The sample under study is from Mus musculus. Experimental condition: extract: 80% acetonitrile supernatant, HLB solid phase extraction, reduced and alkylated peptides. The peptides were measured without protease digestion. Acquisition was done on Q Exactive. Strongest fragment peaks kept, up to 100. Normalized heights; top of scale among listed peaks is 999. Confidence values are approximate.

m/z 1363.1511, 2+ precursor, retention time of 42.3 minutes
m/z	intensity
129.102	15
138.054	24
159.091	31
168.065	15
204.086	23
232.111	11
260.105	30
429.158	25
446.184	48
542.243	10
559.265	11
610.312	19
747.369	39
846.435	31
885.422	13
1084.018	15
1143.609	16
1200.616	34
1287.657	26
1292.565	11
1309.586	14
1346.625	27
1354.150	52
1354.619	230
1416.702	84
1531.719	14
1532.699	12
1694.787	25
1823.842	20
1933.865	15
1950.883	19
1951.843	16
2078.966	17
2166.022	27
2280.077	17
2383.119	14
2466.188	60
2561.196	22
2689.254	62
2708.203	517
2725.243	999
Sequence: QMWISKQEYDESGPSIVHRKC[Carbamidomethyl]F (confidence 0.99)
Modified residues: carbamidomethylation on C21 | Monoisotopic mass: 2724.2788 Da | Backbone bonds with an ion: 13 of 21 | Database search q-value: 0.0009 | Order not shown by the fragments: Q1-M2, S5-Q7, P14-I16, R19-F22
Identified fragments: 610.312 [y4], 747.369 [y5], 846.435 [y6], 1143.609 [y9], 1200.616 [y10], 1287.657 [y11], 1416.702 [y12], 1531.719 [y13], 1694.787 [y14], 1823.842 [y15], 1084.018 [y18 2+], 2280.077 [y19], 2466.188 [y20], 260.105 [b2], 446.184 [b3], 559.265 [b4], 1309.586 [b10], 1933.865 [y16-H2O], 429.158 [b3-NH3], 542.243 [b4-NH3], 885.422 [b7-NH3], 1292.565 [b10-NH3], 2383.119 [b20-NH3], 232.111 [a2], 1354.150 [precursor-H2O 2+], 1354.619 [precursor-NH3 2+], 159.091 [immonium W]